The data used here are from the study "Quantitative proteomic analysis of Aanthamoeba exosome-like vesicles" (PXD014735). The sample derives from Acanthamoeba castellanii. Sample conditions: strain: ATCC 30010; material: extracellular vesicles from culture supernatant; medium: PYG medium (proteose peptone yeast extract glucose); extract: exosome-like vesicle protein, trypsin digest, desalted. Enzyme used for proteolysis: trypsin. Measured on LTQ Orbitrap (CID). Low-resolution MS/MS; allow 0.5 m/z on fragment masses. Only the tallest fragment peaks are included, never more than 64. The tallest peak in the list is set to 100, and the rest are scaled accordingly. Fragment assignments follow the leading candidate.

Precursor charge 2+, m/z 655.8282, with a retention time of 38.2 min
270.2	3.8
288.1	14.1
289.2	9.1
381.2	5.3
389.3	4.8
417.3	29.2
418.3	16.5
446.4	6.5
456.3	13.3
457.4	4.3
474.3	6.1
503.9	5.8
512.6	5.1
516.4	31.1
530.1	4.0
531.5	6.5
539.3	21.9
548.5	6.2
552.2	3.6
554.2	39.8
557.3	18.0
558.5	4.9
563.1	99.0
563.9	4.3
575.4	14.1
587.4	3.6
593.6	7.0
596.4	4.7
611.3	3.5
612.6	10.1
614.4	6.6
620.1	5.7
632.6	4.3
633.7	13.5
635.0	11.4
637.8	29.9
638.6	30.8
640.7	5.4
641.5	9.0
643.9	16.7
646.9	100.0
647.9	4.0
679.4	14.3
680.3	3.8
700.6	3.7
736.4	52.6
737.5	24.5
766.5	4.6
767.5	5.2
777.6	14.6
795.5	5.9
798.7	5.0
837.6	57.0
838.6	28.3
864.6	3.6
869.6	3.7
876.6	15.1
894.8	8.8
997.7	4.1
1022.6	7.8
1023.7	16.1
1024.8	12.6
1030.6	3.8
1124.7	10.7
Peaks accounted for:
* 417.3 = y(3) +QNR
* 516.4 = y(4) +V
* 679.4 = y(5) +Y
* 736.4 = y(6) +G
* 837.6 = y(7) +T
* 1023.7 = y(8) +W
* 1124.7 = y(9) +T
* 563.1 = y(9) 2+
* 612.6 = y(10) 2+ +V
* 288.1 = b(3) +SVT
* 474.3 = b(4) +W
* 575.4 = b(5) +T
* 795.5 = b(7) +GY
* 1022.6 = b(9) +VQ
* 270.2 = b(3)-H2O
* 456.3 = b(4)-H2O
* 557.3 = b(5)-H2O
* 614.4 = b(6)-H2O
* 777.6 = b(7)-H2O
* 876.6 = b(8)-H2O
* 446.4 = a(4)
* 767.5 = a(7)
* 646.9 = prec-H2O 2+
* 457.4 = b(4)-H2O M+1
* 558.5 = b(5)-H2O M+1
* 680.3 = y(5) M+1
* 737.5 = y(6) M+1
* 838.6 = y(7) M+1
* 1024.8 = y(8) M+1
Best candidate: SVTWTGYVQNR
Match confidence: 99%
Not ruled out: none found
Precursor error: +0.3 ppm
Cleavages seen: 9 of 10
Observed mass: 1309.642 Da
Stretches of unproven order: N10-R11